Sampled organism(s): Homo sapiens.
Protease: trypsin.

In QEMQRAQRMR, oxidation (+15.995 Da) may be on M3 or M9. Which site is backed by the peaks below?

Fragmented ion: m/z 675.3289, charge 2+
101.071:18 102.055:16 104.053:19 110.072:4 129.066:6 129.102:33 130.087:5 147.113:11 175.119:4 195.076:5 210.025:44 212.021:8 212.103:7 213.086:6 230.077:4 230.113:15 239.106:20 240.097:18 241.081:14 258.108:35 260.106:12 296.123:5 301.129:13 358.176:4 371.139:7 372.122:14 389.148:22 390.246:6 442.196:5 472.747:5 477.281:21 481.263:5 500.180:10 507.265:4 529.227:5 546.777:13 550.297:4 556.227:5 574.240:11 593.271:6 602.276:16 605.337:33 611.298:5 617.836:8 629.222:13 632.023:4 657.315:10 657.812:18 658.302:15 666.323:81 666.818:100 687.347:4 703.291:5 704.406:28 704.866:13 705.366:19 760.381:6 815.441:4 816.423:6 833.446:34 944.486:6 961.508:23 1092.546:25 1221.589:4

Assigned site M9: QEMQRAQRM(ox)R. It is M9, and not M3, that fits b3+ at 389.148, y6+ at 833.446 and y7+ at 961.508.

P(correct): 0.98
Fragment matches:
  175.119 y1+
  833.446 y6+
  961.508 y7+
  481.263 y7++
  1092.546 y8+
  546.777 y8++
  1221.589 y9+
  611.298 y9++
  258.108 b2+
  389.148 b3+
  816.423 y6-NH3+
  944.486 y7-NH3+
  472.747 y7-NH3++
  240.097 b2-H2O+
  241.081 b2-NH3+
  371.139 b3-H2O+
  372.122 b3-NH3+
  500.180 b4-NH3+
  101.071 a1+
  230.113 a2+
  666.323 precursor-H2O++
  666.818 precursor-NH3++
  260.106 int MQ
  102.055 imm(E)
  104.053 imm(M)